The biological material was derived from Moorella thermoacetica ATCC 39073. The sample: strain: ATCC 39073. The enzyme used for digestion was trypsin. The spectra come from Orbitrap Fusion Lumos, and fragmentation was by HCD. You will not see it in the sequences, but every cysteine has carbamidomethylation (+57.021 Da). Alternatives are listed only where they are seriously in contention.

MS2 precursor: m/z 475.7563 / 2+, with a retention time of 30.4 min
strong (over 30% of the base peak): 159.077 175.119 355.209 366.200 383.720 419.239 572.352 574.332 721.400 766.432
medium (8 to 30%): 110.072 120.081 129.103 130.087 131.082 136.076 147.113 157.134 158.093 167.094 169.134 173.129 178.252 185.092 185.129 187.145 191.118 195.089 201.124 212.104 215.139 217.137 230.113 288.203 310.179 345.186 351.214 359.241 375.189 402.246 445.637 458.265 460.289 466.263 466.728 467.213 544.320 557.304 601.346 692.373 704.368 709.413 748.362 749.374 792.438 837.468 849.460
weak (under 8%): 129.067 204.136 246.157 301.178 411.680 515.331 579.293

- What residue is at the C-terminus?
  R (arginine).

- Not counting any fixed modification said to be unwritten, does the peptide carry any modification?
  No reportable modification.

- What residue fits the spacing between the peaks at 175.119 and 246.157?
  A difference of 71.038 is observed; it matches alanine (A), residue mass 71.037.

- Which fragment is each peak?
  175.12 → y1 +R
246.16 → y2 +A
359.24 → y3 +L
460.29 → y4 +T
574.33 → y5 +N
721.40 → y6 +F
792.44 → y7 +A
849.46 → y8 +G
159.08 → b2 +TG
230.11 → b3 +A
158.09 → y1-NH3
557.30 → y5-NH3
704.37 → y6-NH3
212.10 → b3-H2O
131.08 → a2
120.08 → imm(F)

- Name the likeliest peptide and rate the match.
    TGAFNTLAR | near certain, 99%

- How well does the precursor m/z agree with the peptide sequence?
  The calculated m/z is 475.7563, so the error is -0.1 ppm.

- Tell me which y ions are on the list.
  y1, y2, y3, y4, y5, y6, y7 and y8.

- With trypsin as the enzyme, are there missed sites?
  Zero.